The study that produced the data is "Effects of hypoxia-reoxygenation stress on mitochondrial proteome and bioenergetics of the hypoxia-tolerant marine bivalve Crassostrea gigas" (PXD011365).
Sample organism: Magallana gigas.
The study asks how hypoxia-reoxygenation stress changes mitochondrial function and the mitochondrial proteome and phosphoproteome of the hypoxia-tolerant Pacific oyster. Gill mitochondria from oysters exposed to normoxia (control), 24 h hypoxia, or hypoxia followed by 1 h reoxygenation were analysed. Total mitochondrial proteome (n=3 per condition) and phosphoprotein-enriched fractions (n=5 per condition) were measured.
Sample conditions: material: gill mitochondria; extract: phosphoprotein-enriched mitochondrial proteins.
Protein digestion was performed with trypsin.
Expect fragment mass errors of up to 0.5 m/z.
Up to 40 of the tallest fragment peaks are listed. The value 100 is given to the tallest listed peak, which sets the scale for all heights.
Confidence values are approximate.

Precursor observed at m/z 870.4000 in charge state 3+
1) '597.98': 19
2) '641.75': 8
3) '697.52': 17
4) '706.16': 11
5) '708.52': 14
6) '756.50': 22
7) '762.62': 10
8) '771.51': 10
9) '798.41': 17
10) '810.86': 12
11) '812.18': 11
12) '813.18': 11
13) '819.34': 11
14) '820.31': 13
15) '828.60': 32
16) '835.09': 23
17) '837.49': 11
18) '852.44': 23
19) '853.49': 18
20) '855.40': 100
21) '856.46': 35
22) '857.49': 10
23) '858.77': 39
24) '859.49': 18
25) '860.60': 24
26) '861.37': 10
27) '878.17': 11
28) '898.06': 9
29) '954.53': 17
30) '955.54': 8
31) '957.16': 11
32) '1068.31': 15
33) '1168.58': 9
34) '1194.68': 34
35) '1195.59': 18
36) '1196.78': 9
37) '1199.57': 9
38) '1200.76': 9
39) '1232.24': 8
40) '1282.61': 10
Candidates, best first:
* TGDQGNTWHWVQMNVGTSSQTFK, probability 90%
Mods: none
Formula: C113H165N33O37S
Theoretical neutral mass: 2608.1765 Da
Mass error: +0.6 ppm
Peak identities:
- b11++, 641.75
- y6+ or b12-NH3++, 697.52
- b12++, 706.16
- b13++, 771.51
- y7+, 798.41
- b14++, 828.60
- y8+, 855.40
- y8+ 13C, 856.46
- b15++, 878.17
- y9+, 954.53
- y9+ 13C, 955.54
- b17++, 957.16
- y20++, 1168.58
- y11+, 1199.57
- y11+ 13C, 1200.76
- b22++, 1232.24
- b11+, 1282.61